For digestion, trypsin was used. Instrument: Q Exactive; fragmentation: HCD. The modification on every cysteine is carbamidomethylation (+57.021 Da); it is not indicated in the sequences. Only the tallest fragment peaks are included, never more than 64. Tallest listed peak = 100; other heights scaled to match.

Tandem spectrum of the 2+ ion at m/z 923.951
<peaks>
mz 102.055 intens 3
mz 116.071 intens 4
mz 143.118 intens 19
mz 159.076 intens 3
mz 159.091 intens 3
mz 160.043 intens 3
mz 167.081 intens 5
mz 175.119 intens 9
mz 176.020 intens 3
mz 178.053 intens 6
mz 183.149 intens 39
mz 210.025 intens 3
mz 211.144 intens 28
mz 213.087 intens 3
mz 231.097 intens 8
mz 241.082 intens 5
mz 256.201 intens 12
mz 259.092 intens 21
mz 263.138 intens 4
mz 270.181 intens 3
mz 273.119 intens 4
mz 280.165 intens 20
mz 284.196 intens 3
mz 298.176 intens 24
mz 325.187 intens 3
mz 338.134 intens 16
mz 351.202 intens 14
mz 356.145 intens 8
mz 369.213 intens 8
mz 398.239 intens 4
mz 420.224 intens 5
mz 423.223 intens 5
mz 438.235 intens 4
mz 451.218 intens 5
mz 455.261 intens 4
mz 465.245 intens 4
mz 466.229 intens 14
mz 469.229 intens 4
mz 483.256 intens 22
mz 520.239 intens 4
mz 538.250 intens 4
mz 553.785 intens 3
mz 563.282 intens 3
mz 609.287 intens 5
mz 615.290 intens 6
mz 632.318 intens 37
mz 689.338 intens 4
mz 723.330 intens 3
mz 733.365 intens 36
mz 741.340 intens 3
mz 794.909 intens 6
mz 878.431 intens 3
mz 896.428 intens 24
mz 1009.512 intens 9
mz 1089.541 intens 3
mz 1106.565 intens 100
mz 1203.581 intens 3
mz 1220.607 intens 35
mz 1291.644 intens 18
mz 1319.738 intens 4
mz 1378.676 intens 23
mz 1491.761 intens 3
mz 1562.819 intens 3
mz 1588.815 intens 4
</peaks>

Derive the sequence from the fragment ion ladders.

Neutral precursor mass: 1845.887 Da, from m/z 923.951 at charge 2+.

y ions read from the C-terminal end; the starting point is water plus a proton (19.018):
y1 175.119: +156.101 = R
y? 632.318: +457.199 = an unresolved gap
y? 733.365: +101.047 = T
y? 896.428: +163.063 = Y
y? 1009.512: +113.084 = L/I
y? 1106.565: +97.053 = P
y? 1220.607: +114.042 = N
y? 1291.644: +71.037 = A
y? 1378.676: +87.032 = S
y? 1491.761: +113.085 = L/I
y? 1588.815: +97.054 = P
From the last y ion to the whole peptide (MH+): 258.08 = a mass that would fit E + E

b ladder, read from the N-terminal end, beginning with a proton (1.007):
b2 259.092: +258.085 = a mass that would fit E + E
b3 356.145: +97.053 = P
b4 469.229: +113.084 = L/I
b? 741.340: +272.111 = an unresolved gap

The steps fix {258.085}PLSANPLYT{457.199}R, where a mass stands for residues that they leave open. Mass does not tell L from I, so L stands for either.

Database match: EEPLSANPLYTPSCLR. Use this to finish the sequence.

Gap 258.085 -> EE (258.085)
Gap 457.199 -> PSC(cam)L (457.200)
Its calculated mass is 1845.893 Da, and the precursor gives 1845.887.

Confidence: very strong
Interpreted peaks: a(1) (102.055), internal SA (159.076), y(1) (175.119), internal PL-CO (183.149), internal PL (211.144), a(2) (231.097), b(2)-H2O (241.082), b(2) (259.092), internal SAN (273.119), internal PLS-H2O (280.165), internal PLS (298.176), internal NPL (325.187), b(3)-H2O (338.134), b(3) (356.145), internal PLSA (369.213), b(4)-H2O (451.218), b(4) (469.229), internal PLSAN (483.256), b(5)-H2O (538.250), y(9)²⁺ (553.785), b(6)-H2O (609.287), y(5)-NH3 (615.290), y(5) (632.318), b(7)-H2O (723.330), y(6) (733.365), b(7) (741.340), y(14)²⁺ (794.909), y(7) (896.428), y(8) (1009.512), y(9)-NH3 (1089.541), y(9) (1106.565), y(10)-NH3 (1203.581), y(10) (1220.607), y(11) (1291.644), y(12) (1378.676), y(13) (1491.761), y(14) (1588.815)